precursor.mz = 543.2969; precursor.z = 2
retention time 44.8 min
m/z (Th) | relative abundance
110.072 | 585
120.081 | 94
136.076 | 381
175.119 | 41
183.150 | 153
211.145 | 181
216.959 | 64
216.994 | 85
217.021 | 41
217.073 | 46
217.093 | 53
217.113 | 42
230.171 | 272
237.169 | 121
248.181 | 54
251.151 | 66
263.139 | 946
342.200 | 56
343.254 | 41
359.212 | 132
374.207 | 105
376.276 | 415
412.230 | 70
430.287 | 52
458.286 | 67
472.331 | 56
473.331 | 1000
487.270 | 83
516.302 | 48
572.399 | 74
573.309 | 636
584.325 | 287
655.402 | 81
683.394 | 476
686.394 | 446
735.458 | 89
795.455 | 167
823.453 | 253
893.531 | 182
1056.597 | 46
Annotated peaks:
263.14: y2 +PF
343.25: b1 +(+229.16)-L
458.29: b2 +D
573.31: b3 +D
686.39: b4 +I
823.45: b5 +H
412.23: b5²⁺
430.29: a2
795.46: a5
110.07: imm H
120.08: imm F
230.17: whole tag
Top candidate: (+229.16)-LDDIHPF [highly likely]
Formula: C48[13C]4H77N10[15N]O14 | Calculated monoisotopic mass: 1084.5756 Da | Intensity explained: 45% | Observed mass: 1084.579 Da | Peptide ends: one end was not made by the enzyme | Order not shown by the fragments: P6-F7

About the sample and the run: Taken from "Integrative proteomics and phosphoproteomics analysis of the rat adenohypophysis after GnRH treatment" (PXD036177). Taxon: Rattus norvegicus. Adenohypophysis lysed in 8 M urea, reduced, alkylated, trypsin digested, TMT labelled, high-pH reverse-phase fractionated, IMAC phosphopeptide enrichment; EASY-nLC 1200 nanoLC coupled to Q Exactive HF-X, DDA, MaxQuant. Experimental condition: material: adenohypophysis; multiplexed conditions: negative control and GnRH (gonadorelin) treated. Proteins were cut into peptides with trypsin. Fragmentation used: HCD.